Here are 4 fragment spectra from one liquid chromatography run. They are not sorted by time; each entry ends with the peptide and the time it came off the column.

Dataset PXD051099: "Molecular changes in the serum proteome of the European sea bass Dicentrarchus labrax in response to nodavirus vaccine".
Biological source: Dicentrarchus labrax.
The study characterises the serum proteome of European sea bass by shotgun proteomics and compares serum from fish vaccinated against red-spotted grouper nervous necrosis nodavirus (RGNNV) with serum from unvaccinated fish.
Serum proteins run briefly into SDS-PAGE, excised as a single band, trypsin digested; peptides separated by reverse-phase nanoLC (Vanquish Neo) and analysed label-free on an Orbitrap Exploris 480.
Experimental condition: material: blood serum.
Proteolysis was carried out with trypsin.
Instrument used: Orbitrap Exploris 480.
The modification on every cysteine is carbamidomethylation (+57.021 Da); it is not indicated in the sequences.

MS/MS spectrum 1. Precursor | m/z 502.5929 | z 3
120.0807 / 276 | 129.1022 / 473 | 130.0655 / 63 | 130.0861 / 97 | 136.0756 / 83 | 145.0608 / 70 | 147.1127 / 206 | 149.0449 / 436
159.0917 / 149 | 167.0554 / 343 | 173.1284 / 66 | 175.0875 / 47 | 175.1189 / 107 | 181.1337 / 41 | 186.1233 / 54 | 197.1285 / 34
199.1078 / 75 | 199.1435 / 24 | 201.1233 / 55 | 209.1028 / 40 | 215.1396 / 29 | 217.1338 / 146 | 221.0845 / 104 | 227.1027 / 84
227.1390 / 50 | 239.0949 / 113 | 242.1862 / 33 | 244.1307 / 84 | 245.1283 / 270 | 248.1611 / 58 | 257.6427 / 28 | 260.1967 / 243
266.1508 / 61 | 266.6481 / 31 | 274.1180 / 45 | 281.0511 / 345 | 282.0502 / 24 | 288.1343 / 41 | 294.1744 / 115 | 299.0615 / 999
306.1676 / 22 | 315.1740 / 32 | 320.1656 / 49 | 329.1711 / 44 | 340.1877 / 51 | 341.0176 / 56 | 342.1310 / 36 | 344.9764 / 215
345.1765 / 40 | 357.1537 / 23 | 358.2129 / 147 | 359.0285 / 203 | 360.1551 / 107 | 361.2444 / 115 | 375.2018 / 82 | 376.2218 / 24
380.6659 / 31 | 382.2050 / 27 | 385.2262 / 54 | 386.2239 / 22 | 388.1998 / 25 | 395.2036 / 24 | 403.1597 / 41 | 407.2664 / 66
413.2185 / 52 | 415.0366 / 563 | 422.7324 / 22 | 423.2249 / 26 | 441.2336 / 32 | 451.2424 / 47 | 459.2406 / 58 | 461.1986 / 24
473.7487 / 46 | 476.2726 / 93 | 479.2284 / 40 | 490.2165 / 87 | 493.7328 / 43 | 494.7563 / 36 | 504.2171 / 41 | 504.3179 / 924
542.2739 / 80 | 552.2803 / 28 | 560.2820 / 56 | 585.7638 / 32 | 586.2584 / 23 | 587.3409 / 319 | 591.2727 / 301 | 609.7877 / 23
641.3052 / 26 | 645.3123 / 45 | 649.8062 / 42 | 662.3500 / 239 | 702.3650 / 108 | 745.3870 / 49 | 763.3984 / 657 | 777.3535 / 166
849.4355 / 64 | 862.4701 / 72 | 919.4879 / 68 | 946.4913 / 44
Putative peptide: GKW[Oxidation]ATPFDPELTK, fairly high
Labelled peaks:
mz,ion
120.0807,F immonium
129.1022,y1-H2O
130.0861,y1-NH3
147.1127,y1
159.0917,W immonium
186.1233,b2
248.1611,y2
294.1744,y5++
320.1656,b6-H2O++
329.1711,b6++
361.2444,y3
388.1998,b3
459.2406,b4
473.7487,y8++
542.2739,b5-H2O
560.2820,b5
587.3409,y5
702.3650,y6
849.4355,y7
946.4913,y8
Retention time: 47.2 min

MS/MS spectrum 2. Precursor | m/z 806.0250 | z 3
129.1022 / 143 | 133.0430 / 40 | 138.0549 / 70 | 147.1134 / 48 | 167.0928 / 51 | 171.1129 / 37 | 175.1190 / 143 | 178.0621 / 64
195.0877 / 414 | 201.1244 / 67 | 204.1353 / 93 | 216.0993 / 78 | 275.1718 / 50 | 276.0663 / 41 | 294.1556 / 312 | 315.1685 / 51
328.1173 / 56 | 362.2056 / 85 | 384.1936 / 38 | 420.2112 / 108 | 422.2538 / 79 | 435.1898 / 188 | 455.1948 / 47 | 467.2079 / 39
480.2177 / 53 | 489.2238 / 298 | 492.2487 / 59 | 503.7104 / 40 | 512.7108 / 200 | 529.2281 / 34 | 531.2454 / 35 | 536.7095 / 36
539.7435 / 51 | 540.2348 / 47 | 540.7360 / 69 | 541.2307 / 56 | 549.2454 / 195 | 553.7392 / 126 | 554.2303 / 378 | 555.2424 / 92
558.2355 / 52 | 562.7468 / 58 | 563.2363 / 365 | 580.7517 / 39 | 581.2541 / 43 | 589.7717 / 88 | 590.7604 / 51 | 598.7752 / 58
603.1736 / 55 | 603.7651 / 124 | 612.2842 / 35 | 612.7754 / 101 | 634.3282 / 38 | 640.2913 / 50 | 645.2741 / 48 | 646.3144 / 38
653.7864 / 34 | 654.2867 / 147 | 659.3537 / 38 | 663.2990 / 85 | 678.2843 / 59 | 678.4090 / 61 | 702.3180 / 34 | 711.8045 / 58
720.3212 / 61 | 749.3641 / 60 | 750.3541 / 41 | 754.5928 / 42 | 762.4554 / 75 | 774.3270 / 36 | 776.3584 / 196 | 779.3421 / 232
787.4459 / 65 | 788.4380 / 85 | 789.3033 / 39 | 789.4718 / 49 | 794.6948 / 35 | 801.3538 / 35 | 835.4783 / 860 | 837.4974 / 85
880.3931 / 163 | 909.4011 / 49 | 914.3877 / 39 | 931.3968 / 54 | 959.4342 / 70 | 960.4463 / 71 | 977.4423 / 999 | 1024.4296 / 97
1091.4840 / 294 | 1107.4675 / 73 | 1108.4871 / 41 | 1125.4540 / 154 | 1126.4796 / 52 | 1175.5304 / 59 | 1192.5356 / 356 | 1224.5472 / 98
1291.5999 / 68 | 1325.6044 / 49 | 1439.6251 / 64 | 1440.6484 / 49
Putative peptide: GHVKPDDCN[Deamidated]TVTNPTTEESEGK, high
Labelled peaks:
mz,ion
129.1022,y1-H2O
133.0430,C(cam) immonium
147.1134,y1
167.0928,y3++
195.0877,b2
201.1244,internal TV
204.1353,y2
216.0993,internal TN
276.0663,internal DC
294.1556,b3
315.1685,y3-H2O
328.1173,internal PDD
420.2112,y4
422.2538,b4
455.1948,b8++
480.2177,y9-H2O++
489.2238,y9++
503.7104,b9-H2O++
512.7108,b9++
531.2454,y5-H2O
549.2454,y5
554.2303,b10-H2O++
563.2363,b10++
603.1736,internal PDDCN[Deamidated]
603.7651,b11-H2O++
612.7754,b11++
634.3282,b6
645.2741,internal PTTEES
646.3144,y12++
654.2867,b12-H2O++
663.2990,b12++
678.2843,y6
711.8045,b13-NH3++
720.3212,b13++
749.3641,b7
779.3421,y7
880.3931,y8
909.4011,b8
959.4342,y9-H2O
977.4423,y9
1024.4296,b9
1091.4840,y10
1107.4675,b10-H2O
1125.4540,b10
1126.4796,b21-H2O++
1192.5356,y11
1224.5472,b11
1291.5999,y12
1325.6044,b12
1439.6251,b13
Retention time: 21.6 min

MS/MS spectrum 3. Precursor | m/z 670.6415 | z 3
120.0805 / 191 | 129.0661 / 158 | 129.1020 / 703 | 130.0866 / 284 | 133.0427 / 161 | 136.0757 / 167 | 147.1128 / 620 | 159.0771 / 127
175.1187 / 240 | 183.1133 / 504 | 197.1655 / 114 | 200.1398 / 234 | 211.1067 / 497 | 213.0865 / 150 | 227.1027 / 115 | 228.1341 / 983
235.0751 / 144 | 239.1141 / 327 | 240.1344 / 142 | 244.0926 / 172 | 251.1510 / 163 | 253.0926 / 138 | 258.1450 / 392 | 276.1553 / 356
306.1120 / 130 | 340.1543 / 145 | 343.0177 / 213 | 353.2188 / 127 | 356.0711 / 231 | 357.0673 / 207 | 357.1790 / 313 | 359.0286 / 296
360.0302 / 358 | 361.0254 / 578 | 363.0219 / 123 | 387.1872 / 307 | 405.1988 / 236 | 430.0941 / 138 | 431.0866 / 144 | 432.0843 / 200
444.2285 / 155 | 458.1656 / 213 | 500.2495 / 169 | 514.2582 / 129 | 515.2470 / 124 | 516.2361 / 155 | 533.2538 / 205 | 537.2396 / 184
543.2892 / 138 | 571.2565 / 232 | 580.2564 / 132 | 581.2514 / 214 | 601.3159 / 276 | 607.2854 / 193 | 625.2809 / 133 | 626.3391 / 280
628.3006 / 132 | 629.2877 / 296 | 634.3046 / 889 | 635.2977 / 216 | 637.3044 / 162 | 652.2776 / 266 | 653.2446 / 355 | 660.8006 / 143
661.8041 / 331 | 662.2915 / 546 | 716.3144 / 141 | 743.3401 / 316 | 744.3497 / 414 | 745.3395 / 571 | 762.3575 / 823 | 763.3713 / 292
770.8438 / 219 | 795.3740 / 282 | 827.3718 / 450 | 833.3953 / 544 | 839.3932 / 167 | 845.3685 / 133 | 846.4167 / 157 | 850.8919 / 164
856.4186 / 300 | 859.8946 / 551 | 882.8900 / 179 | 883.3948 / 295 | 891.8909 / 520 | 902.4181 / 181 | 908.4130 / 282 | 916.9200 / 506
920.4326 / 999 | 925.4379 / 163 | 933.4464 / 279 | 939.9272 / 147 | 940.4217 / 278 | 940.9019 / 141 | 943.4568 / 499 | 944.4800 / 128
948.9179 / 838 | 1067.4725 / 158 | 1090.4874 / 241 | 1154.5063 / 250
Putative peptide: LNELRDN[Deamidated]SM[Oxidation]SAQTQEEK, fairly high
Labelled peaks:
mz,ion
129.1020,y1-H2O
130.0866,y1-NH3
147.1128,y1
159.0771,internal SA
200.1398,a2
211.1067,b2-NH3
228.1341,b2
235.0751,internal SM[Oxidation]
244.0926,internal NE
258.1450,y2-H2O
276.1553,y2
306.1120,internal M[Oxidation]SA
340.1543,b3-NH3
357.1790,b3
387.1872,y3-H2O
405.1988,y3
500.2495,internal LRDN[Deamidated]
515.2470,y4-H2O
516.2361,y4-NH3
533.2538,y4
537.2396,b9-NH3++
580.2564,b10-H2O++
634.3046,y5
744.3497,y6-H2O
745.3395,y6-NH3
762.3575,y6
770.8438,y13++
795.3740,y14-CH4SO++
827.3718,y14++
833.3953,y7
839.3932,b7-NH3
856.4186,b7
859.8946,y15-CH4SO++
882.8900,y15-H2O++
883.3948,y15-NH3++
891.8909,y15++
902.4181,y8-H2O
916.9200,y16-CH4SO++
920.4326,y8
925.4379,b8-H2O
939.9272,y16-H2O++
940.4217,y16-H2O++ M+1
943.4568,b8
948.9179,y16++
1067.4725,y9
1090.4874,b9
1154.5063,y10
Retention time: 22.4 min

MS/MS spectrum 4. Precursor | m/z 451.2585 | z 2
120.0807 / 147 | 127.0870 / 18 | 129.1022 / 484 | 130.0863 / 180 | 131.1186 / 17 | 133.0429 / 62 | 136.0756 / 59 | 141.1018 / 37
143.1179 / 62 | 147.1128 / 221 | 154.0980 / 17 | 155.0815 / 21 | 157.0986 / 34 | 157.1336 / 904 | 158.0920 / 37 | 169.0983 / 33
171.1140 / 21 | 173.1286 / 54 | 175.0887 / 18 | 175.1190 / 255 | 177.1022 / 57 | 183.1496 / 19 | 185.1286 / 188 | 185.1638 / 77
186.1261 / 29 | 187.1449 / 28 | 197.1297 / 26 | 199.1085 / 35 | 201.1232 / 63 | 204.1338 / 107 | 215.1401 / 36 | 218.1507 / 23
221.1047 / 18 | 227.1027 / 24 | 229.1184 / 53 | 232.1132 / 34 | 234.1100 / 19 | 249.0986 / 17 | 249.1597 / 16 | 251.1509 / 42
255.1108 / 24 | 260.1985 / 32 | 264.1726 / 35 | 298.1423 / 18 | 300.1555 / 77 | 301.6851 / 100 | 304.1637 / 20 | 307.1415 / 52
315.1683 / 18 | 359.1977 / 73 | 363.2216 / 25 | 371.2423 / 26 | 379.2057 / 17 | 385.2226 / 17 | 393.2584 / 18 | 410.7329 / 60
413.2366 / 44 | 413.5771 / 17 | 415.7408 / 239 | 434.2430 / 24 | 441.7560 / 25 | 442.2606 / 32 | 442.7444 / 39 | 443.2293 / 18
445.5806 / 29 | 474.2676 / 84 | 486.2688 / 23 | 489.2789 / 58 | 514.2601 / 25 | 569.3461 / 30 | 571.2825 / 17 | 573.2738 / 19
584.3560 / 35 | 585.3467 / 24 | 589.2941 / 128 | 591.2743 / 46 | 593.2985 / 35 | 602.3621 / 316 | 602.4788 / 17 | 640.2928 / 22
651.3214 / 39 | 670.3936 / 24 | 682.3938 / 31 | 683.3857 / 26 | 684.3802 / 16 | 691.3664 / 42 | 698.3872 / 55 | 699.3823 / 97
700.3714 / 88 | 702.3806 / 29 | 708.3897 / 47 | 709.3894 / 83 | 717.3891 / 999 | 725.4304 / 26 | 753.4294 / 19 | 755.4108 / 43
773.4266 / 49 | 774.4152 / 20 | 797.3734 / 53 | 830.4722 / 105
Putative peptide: ALDLREGK, high
Labelled peaks:
mz,ion
129.1022,y1-H2O
130.0863,y1-NH3
147.1128,y1
157.1336,a2
185.1286,b2
201.1232,internal LD-CO
204.1338,y2
229.1184,internal LD
300.1555,b3
301.6851,y5++
315.1683,y3-H2O
359.1977,y6++
385.2226,internal DLR
413.2366,b4
415.7408,y7++
442.7444,parent-NH3++
489.2789,y4
514.2601,internal DLRE
569.3461,b5
584.3560,y5-H2O
602.3621,y5
698.3872,b6
699.3823,y6-H2O
717.3891,y6
755.4108,b7
830.4722,y7
Retention time: 22.7 min